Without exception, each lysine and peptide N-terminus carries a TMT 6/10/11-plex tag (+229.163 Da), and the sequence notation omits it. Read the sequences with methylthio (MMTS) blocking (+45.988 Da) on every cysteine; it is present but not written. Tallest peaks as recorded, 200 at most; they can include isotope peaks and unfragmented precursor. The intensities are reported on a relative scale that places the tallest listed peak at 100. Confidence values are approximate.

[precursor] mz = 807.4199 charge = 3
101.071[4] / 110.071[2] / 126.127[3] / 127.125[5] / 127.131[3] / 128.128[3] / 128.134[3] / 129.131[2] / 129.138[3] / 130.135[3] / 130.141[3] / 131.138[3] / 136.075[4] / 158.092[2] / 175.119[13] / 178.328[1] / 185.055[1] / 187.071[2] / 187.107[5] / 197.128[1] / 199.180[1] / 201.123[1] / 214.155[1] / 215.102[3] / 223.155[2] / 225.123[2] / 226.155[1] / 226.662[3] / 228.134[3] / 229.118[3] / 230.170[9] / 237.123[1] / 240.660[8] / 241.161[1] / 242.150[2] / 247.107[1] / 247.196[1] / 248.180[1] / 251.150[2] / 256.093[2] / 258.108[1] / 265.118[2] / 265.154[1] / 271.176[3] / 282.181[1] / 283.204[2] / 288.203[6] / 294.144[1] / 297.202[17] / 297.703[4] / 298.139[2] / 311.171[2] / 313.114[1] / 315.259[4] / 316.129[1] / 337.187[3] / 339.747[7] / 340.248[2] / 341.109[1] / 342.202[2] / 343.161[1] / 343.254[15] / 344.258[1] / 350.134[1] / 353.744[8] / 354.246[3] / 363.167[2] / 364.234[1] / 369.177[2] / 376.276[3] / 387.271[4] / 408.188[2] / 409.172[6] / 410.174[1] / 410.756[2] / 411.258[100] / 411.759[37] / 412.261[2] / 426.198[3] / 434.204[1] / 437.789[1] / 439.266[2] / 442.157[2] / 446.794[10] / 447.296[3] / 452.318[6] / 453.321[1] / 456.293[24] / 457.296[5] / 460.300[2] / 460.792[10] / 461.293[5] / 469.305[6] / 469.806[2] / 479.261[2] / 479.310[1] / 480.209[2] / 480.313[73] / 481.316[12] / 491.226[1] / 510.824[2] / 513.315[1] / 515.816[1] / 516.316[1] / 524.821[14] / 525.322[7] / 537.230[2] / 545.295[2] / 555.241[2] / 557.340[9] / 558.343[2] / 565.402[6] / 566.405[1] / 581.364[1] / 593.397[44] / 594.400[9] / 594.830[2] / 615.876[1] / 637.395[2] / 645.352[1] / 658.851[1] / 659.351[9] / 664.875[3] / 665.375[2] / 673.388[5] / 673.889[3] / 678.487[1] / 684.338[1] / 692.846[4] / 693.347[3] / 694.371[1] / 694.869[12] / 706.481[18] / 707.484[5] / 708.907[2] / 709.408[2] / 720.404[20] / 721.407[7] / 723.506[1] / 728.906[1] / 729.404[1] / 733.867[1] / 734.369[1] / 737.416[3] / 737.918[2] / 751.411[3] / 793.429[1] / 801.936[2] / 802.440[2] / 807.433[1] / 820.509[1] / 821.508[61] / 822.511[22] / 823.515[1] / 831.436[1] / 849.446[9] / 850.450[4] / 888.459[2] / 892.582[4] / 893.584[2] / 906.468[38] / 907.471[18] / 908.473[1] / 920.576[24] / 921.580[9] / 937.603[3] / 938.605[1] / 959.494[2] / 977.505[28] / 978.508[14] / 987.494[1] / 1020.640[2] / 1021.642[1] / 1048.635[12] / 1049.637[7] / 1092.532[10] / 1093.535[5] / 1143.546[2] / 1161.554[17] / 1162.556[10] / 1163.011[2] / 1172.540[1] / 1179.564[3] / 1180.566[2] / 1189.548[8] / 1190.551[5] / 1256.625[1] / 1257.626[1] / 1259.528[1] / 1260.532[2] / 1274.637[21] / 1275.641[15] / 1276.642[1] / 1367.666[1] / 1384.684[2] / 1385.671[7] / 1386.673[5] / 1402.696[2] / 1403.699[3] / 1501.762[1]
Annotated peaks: y1 175.12, y2 288.20, y3 387.27, y11 1259.53, b1 343.25, b2 480.31, b2 2+ 240.66, b3 593.40, b3 2+ 297.20, b4 706.48, b4 2+ 353.74, b5 821.51, b5 2+ 411.26, b6 920.58, b6 2+ 460.79, b7 1048.64, b7 2+ 524.82, b8 2+ 581.36, y1-NH3 158.09, y2-NH3 271.18, b7-H2O 2+ 515.82, b9-H2O 2+ 615.88, b10-H2O 2+ 673.39, b11-H2O 2+ 708.91, b12-H2O 2+ 737.42, b13-H2O 2+ 801.94, a1 315.26, a2 452.32, a3 565.40, a4 678.49, a6 892.58, a7 1020.64, internal DA 187.07, internal DV-CO 187.11, internal LS 201.12, internal QL-CO 214.16, internal DV 215.10, internal HI-CO 223.16, internal VQ 228.13, internal ID 229.12, internal YT-CO 237.12, internal QL 242.15, internal YT-H2O 247.11, internal HI 251.15, internal AGE 258.11, internal YT 265.12, internal IID 342.20, internal DVQ 343.16, internal GEY 350.13, internal HII 364.23, internal HIID 479.26, Q immonium 101.07, H immonium 110.07, Y immonium 136.08, tag ion 230.17, reporter 126.13, reporter 127.13, reporter 127.13, reporter 128.13, reporter 128.13, reporter 129.13, reporter 129.14, reporter 130.14, reporter 130.14, reporter 131.14, b2 2+ M+1 241.16, b3 2+ M+1 297.70, b1 M+1 344.26, b4 2+ M+1 354.25, b5 2+ M+1 411.76, b5 2+ M+2 412.26, a2 M+1 453.32, b6 2+ M+1 461.29, b2 M+1 481.32, b7-H2O 2+ M+1 516.32, b7 2+ M+1 525.32, a3 M+1 566.41, b3 M+1 594.40, b10-H2O 2+ M+1 673.89, b4 M+1 707.48, b11-H2O 2+ M+1 709.41, b12-H2O 2+ M+1 737.92, b13-H2O 2+ M+1 802.44, b5 M+1 822.51, b5 M+2 823.52, a6 M+1 893.58, b6 M+1 921.58, a7 M+1 1021.64, b7 M+1 1049.64, y11 M+1 1260.53
Match: LHIIDVQLSDAGEYTCVLR (secure, 99%)
Chemical formula: C103[13C]4H175N26[15N]O32S2
Theoretical neutral mass: 2419.2442 Da
Share of listed intensity explained: 60%
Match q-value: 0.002
Protein match: Titin (Ttn, A2ASS6)
Precursor neutral mass: 2419.238 Da

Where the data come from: Sample: Mus musculus. Recorded for this sample: strain: C57BL/6J; material: quadriceps muscle; extract: TiO2 phosphopeptide enrichment (acetyl-lysine flow-through); sex: male; mixed groups: young, aged, aged + Corylin, pooled reference. Peptides were produced with trypsin as the protease. Source instrument: Orbitrap Fusion Lumos.